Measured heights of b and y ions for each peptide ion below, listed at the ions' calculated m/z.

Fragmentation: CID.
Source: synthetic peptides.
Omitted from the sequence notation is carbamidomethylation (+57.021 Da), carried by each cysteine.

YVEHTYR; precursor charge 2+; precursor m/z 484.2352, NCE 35
175.119 3 y1
263.139 30 b2
288.648 8 y4(2+)
315.648 1 b5(2+)
338.182 9 y2
353.169 21 y5(2+)
392.182 9 b3
397.179 2 b6(2+)
402.704 19 y6(2+)
439.230 27 y3
529.241 8 b4
576.289 49 y4
630.288 5 b5
705.331 100 y5
793.352 3 b6
804.400 4 y6

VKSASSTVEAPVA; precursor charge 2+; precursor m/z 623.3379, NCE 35
228.171 2 b2
286.176 42 y3
315.203 2 b3
357.213 16 y4
386.240 2 b4
473.272 5 b5
480.753 3 b10(2+)
486.256 8 y5
529.280 24 b11(2+)
560.304 23 b6
573.804 1 y12(2+)
578.814 50 b12(2+)
585.324 7 y6
661.352 9 b7
686.372 4 y7
760.420 28 b8
773.404 3 y8
860.436 3 y9
889.463 31 b9
931.473 1 y10
960.500 100 b10
1018.505 4 y11
1057.552 4 b11

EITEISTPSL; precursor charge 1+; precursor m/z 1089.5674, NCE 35
316.187 4 y3
344.182 17 b3
417.234 15 y4
473.224 25 b4
504.266 4 y5
586.308 48 b5
617.350 4 y6
673.340 19 b6
746.393 23 y7
774.388 100 b7
847.441 2 y8
871.441 2 b8
958.473 12 b9

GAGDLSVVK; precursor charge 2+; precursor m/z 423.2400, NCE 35
129.066 13 b2
147.113 9 y1
186.087 5 b3
246.181 16 y2
301.114 17 b4
345.250 9 y3
359.211 6 y7(2+)
394.729 8 y8(2+)
414.198 88 b5
432.282 27 y4
501.230 4 b6
545.366 29 y5
600.299 8 b7
660.393 12 y6
699.367 12 b8
717.414 100 y7

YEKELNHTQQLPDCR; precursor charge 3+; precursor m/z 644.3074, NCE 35
274.118 3 y4(2+)
293.113 8 b2
330.660 1 y5(2+)
335.150 98 y2
421.208 3 b3
450.177 5 y3
457.722 6 b7(2+)
508.246 6 b8(2+)
509.243 5 y8(2+)
547.229 97 y4
550.251 14 b4
572.275 11 b9(2+)
577.772 10 y9(2+)
634.794 36 y10(2+)
636.304 22 b10(2+)
660.313 13 y5
663.335 5 b5
691.336 11 y11(2+)
692.846 59 b11(2+)
741.373 2 b12(2+)
755.857 26 y12(2+)
777.378 4 b6
788.372 17 y6
798.886 100 b13(2+)
819.904 47 y13(2+)
878.902 2 b14(2+)
884.426 5 y14(2+)
914.437 10 b7
916.431 11 y7
1015.484 3 b8
1017.478 5 y8
1143.543 2 b9
1271.601 1 b10
1384.686 1 b11

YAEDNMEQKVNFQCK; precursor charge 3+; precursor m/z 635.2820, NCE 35
235.108 10 b2
364.150 2 b3
435.202 1 y3
462.242 3 y7(2+)
479.177 3 b4
526.271 2 y8(2+)
555.232 2 b9(2+)
582.270 7 y4
590.793 9 y9(2+)
604.766 3 b10(2+)
656.313 4 y10(2+)
661.788 1 b11(2+)
696.313 11 y5
713.334 12 y11(2+)
770.848 21 y12(2+)
795.382 2 y6
835.369 100 y13(2+)
853.303 2 b7
870.888 28 y14(2+)
981.362 1 b8

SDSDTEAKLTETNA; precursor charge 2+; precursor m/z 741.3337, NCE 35
305.146 9 y3
405.125 3 b4
417.677 1 b8(2+)
424.230 3 y8(2+)
434.188 13 y4
474.219 2 b9(2+)
488.751 6 y9(2+)
506.173 4 b5
535.236 12 y5
539.275 6 y10(2+)
589.265 6 b11(2+)
596.788 6 y11(2+)
635.216 16 b6
640.304 18 y12(2+)
648.320 29 y6
696.810 100 b13(2+)
697.818 67 y13(2+)
706.253 28 b7
776.415 14 y7
834.348 13 b8
847.452 21 y8
947.432 22 b9
976.495 9 y9
1048.479 43 b10
1077.542 8 y10
1177.522 38 b11
1278.570 23 b12
1279.601 11 y12